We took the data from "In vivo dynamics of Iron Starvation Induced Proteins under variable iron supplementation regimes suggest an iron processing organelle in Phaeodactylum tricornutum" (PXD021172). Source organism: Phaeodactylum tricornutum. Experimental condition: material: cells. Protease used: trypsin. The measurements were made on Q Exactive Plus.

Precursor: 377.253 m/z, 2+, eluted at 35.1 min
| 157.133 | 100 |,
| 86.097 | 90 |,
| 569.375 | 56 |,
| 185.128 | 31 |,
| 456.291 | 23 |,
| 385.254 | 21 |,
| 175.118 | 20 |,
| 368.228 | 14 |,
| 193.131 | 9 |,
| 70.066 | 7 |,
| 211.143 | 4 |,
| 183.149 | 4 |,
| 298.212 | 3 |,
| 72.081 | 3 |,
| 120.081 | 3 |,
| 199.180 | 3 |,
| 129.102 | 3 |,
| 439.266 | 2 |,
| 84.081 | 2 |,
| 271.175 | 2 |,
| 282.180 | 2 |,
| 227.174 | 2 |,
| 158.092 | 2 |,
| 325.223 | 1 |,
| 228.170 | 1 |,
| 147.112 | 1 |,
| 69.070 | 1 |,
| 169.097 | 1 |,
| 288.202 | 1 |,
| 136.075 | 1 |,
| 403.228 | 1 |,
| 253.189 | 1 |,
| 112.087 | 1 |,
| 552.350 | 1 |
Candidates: {"AILAPLR": "95%"}
Monoisotopic mass: 752.4909 Da
Bond coverage: 5 of 6
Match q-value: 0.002
Stretches of unproven order: A1-I2
Marked peaks: 175.118 -> y1 +R, 288.202 -> y2 +L, 385.254 -> y3 +P, 456.291 -> y4 +A, 569.375 -> y5 +L, 185.128 -> b2 +AI, 298.212 -> b3 +L, 158.092 -> y1-NH3, 271.175 -> y2-NH3, 368.228 -> y3-NH3, 439.266 -> y4-NH3, 552.350 -> y5-NH3, 157.133 -> a2, 169.097 -> int(AP), 183.149 -> int(PL-CO), 199.180 -> int(IL-CO), 211.143 -> int(PL), 227.174 -> int(IL), 282.180 -> int(LAP), 70.066 -> imm. P, 86.097 -> imm. L/I, 112.087 -> imm. R-NH3